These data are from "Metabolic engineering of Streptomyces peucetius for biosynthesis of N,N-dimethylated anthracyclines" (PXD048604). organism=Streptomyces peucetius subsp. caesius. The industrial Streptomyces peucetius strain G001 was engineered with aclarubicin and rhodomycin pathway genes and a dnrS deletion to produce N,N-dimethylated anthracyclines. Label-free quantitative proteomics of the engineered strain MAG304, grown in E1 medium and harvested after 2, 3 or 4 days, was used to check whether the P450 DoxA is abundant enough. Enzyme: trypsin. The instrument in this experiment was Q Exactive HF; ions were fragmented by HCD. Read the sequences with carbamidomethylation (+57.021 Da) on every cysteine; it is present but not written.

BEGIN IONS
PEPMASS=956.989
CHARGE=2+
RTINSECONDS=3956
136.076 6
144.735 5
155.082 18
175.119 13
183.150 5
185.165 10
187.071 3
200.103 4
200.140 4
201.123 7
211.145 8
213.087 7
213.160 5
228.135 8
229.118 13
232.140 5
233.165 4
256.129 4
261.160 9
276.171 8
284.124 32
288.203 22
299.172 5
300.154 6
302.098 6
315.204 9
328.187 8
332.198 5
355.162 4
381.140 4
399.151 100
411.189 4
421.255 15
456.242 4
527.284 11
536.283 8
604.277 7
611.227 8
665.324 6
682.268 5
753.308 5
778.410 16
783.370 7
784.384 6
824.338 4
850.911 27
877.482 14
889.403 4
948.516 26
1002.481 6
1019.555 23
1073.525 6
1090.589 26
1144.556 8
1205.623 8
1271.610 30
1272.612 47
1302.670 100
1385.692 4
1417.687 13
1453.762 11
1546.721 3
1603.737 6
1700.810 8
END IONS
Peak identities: y1 175.119, y3 421.255, y4 536.283, y5 665.324, y6 778.410, y7 877.482, y8 948.516, y9 1019.555, y10 1090.589, y11 1205.623, y12 1302.670, y13 1417.687, y16 1700.810, y16++ 850.911, b2 213.160, a2 185.165, internal PGE 284.124, internal GED 302.098, internal PDAA 355.162, internal PGED 399.151, internal PGEDPD 611.227
Top candidate: VLPGEDPDAAAVLEDVFR (99%)
PTMs: none | Matched intensity: 57% | Backbone bonds with an ion: 13 of 17 | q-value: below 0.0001 | Neutral mass: 1911.963 Da